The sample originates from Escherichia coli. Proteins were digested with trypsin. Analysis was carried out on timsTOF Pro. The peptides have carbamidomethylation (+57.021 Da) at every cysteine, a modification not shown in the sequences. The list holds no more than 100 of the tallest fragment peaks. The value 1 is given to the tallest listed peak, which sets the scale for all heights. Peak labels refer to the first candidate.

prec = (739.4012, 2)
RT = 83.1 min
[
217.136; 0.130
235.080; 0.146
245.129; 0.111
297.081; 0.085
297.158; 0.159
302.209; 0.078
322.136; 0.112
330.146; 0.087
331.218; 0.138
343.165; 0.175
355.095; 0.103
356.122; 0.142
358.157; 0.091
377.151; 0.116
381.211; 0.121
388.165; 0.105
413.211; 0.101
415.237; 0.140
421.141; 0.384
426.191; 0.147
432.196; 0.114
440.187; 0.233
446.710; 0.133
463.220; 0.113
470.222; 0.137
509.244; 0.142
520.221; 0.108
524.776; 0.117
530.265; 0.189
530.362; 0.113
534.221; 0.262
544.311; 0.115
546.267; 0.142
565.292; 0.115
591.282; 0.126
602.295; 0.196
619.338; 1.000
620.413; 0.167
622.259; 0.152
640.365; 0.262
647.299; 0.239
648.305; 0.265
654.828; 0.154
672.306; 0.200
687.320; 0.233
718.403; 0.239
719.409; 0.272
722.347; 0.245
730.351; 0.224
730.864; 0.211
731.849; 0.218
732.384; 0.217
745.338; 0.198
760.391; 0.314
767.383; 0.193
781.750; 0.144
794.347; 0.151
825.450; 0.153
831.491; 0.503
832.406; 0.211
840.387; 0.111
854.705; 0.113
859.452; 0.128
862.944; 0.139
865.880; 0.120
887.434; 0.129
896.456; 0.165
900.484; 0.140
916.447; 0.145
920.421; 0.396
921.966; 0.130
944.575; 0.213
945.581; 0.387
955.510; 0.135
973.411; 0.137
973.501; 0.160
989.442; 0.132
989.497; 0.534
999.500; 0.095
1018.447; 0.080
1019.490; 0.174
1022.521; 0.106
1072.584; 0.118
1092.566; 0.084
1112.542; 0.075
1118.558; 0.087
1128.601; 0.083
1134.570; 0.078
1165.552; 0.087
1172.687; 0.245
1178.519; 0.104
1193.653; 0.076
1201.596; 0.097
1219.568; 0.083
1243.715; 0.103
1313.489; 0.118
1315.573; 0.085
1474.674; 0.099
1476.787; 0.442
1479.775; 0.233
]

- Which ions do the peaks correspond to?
  y5 (619.338); y6 +V (718.403); y7 +I (831.491); y8 +L (944.575); y10 +DL (1172.687); y11 +A (1243.715); b4 (421.141); b5 +L (534.221); b6 +L (647.299); b7 +I (760.391); b8 +V (859.452); b5-CH4SO (470.222)

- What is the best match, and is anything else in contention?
  M(+15.99)SADLLIVPFIDK (99%)

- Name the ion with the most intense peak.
  The peak at m/z 619.338 comes from y5, that is, the last 5 residues (PFIDK), charge 1+.

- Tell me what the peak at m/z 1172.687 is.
  Ion: y10. m/z: 1172.687. Corresponds to the last 10 residues (DLLIVPFIDK), charge 1+.

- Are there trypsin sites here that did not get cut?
  Count: 0.

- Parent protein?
  Universal stress protein D (uspD, P0AAB8), residues 130 to 142.